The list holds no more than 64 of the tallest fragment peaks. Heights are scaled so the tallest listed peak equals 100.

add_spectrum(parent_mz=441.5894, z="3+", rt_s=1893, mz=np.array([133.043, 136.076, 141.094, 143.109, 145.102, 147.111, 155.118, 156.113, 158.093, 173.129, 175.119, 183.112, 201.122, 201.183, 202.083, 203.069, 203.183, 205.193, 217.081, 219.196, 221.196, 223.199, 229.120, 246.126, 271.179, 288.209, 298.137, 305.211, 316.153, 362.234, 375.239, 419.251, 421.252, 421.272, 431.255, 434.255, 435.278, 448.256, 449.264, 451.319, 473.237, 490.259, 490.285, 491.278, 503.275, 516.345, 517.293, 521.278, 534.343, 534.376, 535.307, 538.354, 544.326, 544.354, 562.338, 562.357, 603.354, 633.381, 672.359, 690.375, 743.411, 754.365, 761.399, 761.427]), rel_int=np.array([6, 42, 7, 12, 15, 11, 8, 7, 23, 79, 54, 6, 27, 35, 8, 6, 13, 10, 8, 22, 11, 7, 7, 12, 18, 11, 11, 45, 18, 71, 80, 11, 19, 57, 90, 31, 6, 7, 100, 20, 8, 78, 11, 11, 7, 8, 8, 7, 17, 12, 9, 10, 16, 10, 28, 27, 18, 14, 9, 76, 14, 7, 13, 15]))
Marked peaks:
* 175.12 = y1 +R
* 375.24 = y3 +SL
* 490.26 = y4 +D
* 603.35 = y5 +L
* 690.38 = y6 +S
* 761.43 = y7 +A
* 362.23 = b1 +(itraq8)-G
* 449.26 = b2 +S
* 562.36 = b3 +L
* 633.38 = b4 +A
* 158.09 = y1-NH3
* 271.18 = y2-NH3
* 473.24 = y4-NH3
* 672.36 = y6-H2O
* 743.41 = y7-H2O
* 431.26 = b2-H2O
* 421.27 = a2
* 173.13 = internal SL-CO
* 183.11 = internal SL-H2O
* 201.12 = internal SL
* 229.12 = internal LD
* 298.14 = internal SLD-H2O
* 316.15 = internal SLD
* 305.21 = cleaved tag
Leading candidate: (itraq8)-GSLASLDSLR
Probability correct: 0.99
PTMs: an iTRAQ 8-plex tag on the N-terminus; Bonds covered: 8 of 9; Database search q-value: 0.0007; Source protein: Catenin delta 1 (CTNND1, A0ABI8A0H2); Location: 345-354; Protein's organism: Felis catus

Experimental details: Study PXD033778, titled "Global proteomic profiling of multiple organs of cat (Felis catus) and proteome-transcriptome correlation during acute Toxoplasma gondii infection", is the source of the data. Source organism: Felis catus. Sample conditions: time: 7 days post-infection. The digestion used trypsin. MS instrument: TripleTOF 5600.